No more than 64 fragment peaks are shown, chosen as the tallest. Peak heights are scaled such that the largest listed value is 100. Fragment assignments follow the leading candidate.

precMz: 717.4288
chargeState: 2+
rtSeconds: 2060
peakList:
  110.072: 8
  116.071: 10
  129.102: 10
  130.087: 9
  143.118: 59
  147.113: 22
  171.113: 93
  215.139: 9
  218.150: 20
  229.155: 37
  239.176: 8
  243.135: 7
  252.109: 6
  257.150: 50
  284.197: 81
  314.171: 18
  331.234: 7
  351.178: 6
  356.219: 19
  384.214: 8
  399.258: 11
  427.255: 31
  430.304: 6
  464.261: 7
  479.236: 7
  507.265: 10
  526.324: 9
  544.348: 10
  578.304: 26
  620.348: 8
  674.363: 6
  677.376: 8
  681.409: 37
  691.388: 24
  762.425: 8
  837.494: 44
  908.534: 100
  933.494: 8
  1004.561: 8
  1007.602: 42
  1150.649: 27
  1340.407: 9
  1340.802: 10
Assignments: y1 +K (147.113), y2 +A (218.150), y3 +L (331.234), y4 +V (430.304), y5 +N (544.348), y6 +H (681.409), y8 +GV (837.494), y9 +A (908.534), y10 +V (1007.602), y11 +E(me) (1150.649), b2 +AV (171.113), b3 +L (284.197), b4 +E(me) (427.255), b5 +V (526.324), b10 (1004.561), y1-H2O (129.102), y1-NH3 (130.087), a2 (143.118), a4 (399.258), internal E(me)V-CO (215.139), internal LE(me)-CO (229.155), internal E(me)V (243.135), internal HN (252.109), internal LE(me) (257.150), internal E(me)VA (314.171), internal VHN (351.178), internal VLE(me) (356.219), internal HNVL (464.261), imm(H) (110.072)
Suggested sequence: AVLE(me)VAGVHNVLAK, probability 0.90
Mods: methylation on E4
Formula: C65H112N18O18
Monoisotopic mass: 1432.8402 Da
Error: +2.0 ppm
Share of listed intensity explained: 84%
Cleavages seen: 11 of 13
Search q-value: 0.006
Precursor neutral mass: 1432.843 Da

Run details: The sample was digested using trypsin. MS2 fragmentation method: HCD.